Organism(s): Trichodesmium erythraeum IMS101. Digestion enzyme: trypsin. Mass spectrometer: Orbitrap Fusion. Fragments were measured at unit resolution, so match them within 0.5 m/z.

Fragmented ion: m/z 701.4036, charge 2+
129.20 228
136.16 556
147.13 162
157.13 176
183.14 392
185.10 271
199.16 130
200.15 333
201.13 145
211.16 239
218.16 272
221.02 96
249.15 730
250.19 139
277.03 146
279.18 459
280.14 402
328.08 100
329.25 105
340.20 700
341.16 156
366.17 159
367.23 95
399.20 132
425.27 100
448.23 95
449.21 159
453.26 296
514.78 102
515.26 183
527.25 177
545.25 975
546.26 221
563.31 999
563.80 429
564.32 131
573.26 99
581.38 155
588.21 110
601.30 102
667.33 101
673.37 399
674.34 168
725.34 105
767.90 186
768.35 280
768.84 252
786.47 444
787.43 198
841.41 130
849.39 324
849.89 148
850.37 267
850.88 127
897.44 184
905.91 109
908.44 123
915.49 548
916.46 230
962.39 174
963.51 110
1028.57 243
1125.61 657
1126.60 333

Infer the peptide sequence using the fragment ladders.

Precursor (2+) at m/z 701.4036: neutral mass 1400.793 Da.

From the C-terminus, the y series, with water plus one proton (19.018) as its origin:
y1 147.13: +128.11 = K/Q
y2 218.16: +71.03 = A
y4 448.23: +230.07 = a gap that may be D + D, or E + T, or M + V (this step gives no order)
y5 545.25: +97.02 = P
y6 673.37: +128.12 = K/Q
y7 786.47: +113.10 = L/I
y8 915.49: +129.02 = E
y9 1028.57: +113.08 = L/I
y10 1125.61: +97.04 = P
Gap from the last y ion to MH+: 276.19 = a gap that may be E + F, or E + M(+15.99), or L/I + Y (this step gives no order)

The steps fix [gap 276.19]PLEL(K/Q)P[gap 230.07]A(K/Q), where a mass stands for residues that they leave open. Each L may be isoleucine.

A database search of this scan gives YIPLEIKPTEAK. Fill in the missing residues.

The gap of 276.19 is YI, calculated 276.147.
The gap of 230.07 is TE, calculated 230.090.
Calculated mass 1400.792 Da; observed 1400.793 Da.

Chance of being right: 99%
What each peak is: y10^2+ at 563.31, y5 at 545.25, a2 at 249.15, y10 at 1125.61, y8 at 915.49, y7 at 786.47, y6 at 673.37, y2-H2O at 200.15, y10 iso1 at 1126.60, y2 at 218.16, y9 at 1028.57, y8 iso1 at 916.46, y5 iso1 at 546.26, y7 iso1 at 787.43, y8-H2O at 897.44, y5-H2O at 527.25, y6 iso1 at 674.34, y1 at 147.13, b2 at 277.03, y9^2+ at 514.78, y4 at 448.23